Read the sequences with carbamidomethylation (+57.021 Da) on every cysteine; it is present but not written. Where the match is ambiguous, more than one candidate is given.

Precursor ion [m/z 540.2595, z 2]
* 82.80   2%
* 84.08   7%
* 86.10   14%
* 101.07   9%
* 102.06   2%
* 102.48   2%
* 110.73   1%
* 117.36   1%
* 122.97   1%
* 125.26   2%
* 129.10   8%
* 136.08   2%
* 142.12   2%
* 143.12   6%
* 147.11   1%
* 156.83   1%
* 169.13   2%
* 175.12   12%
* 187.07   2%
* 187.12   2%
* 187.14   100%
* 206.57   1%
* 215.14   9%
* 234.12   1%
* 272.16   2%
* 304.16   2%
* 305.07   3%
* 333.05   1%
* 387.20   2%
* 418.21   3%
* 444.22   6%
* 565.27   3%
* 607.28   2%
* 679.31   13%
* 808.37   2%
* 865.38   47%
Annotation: immonium L/I at 86.10, immonium E at 102.06, y1 at 175.12, internal GE at 187.07, a2 at 187.14, b2 at 215.14, b3 at 272.16, y2 at 304.16, y3 at 418.21, y4 at 565.27, y5 at 679.31, y6 at 808.37, y7 at 865.38
Putative peptide: TLGENFNER
Probability correct: 99%
Modified residues: none | Elemental formula: C45H70N14O17 | Calculated monoisotopic mass: 1078.5043 Da | Mass error: +0.1 ppm | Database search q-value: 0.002 | Neutral mass: 1078.504 Da | Residues the ladder does not order: T1-L2

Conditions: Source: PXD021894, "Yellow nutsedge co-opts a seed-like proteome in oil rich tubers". Lipid droplet enriched and total cellular fractions were ethanol-precipitated, delipidated, solubilised in 5% SDS with 6 M urea, separated by SDS gel, digested with trypsin in-gel and cleaned on stage-tips; nanoLC-MS/MS on a Q Exactive HF. Conditions of this sample: organism: Cyperus esculentus var. sativus. Peptides were produced with trypsin as the protease. Spectra were recorded on Q Exactive HF using HCD fragmentation.